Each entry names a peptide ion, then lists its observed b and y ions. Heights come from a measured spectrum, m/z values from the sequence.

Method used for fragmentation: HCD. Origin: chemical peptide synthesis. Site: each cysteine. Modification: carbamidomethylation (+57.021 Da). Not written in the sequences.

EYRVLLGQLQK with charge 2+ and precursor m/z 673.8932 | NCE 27
147.113|32 "y1"
275.171|31 "y2"
388.255|21 "y3"
416.240|2 "b7++"
449.214|8 "b3"
480.269|16 "b8++"
516.314|3 "y4"
527.840|4 "y9++"
536.811|12 "b9++"
548.283|5 "b4"
573.336|26 "y5"
600.840|9 "b10++"
609.372|100 "y10++"
661.367|22 "b5"
686.420|16 "y6"
774.451|34 "b6"
799.504|9 "y7"
831.472|12 "b7"
898.572|9 "y8"
959.531|65 "b8"
1072.615|63 "b9"
1200.674|45 "b10"

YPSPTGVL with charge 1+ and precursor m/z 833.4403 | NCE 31
261.123|22 "b2"
348.155|21 "b3"
445.208|6 "b4"
486.292|100 "y5"
546.256|10 "b5"
573.324|15 "y6"
603.277|10 "b6"
670.377|29 "y7"
702.346|37 "b7"

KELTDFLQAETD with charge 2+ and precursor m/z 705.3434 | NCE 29
134.045|17 "y1"
235.092|100 "y2"
258.145|4 "b2"
364.135|7 "y3"
371.229|10 "b3"
424.232|10 "b7++"
435.172|4 "y4"
472.277|7 "b4"
488.261|14 "b8++"
523.779|12 "b9++"
563.231|7 "y5"
587.304|14 "b5"
638.825|7 "b11++"
676.315|5 "y6"
734.372|34 "b6"
823.383|2 "y7"
847.456|39 "b7"
975.515|39 "b8"
1046.552|28 "b9"
1175.594|27 "b10"

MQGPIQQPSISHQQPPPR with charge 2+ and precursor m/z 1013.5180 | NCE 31
260.106|8 "b2"
317.128|3 "b3"
369.224|12 "y3"
466.277|72 "y4"
527.265|3 "b5"
594.336|8 "y5"
655.323|10 "b6"
722.394|8 "y6"
750.389|7 "y13++"
783.382|12 "b7"
855.458|17 "y15++"
859.453|8 "y7"
883.968|40 "y16++"
946.485|23 "y8"
1146.601|2 "y10"
1243.654|100 "y11"
1371.713|22 "y12"
1432.700|3 "b13"
1560.759|8 "b14"

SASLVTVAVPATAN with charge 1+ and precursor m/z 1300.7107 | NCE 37
133.061|49 "y1"
159.076|33 "b2"
204.098|21 "y2"
246.108|85 "b3"
305.146|23 "y3"
359.193|92 "b4"
376.183|10 "y4"
458.261|54 "b5"
473.235|100 "y5"
559.309|26 "b6"
572.304|10 "y6"
658.377|5 "b7"
729.414|10 "b8"

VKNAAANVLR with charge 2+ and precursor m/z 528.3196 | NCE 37
175.119|35 "y1"
228.171|10 "b2"
288.203|4 "y2"
342.214|5 "b3"
387.271|3 "y3"
478.785|8 "y9++"
501.314|7 "y4"
572.352|19 "y5"
643.389|28 "y6"
714.426|34 "y7"
828.469|100 "y8"
956.564|3 "y9"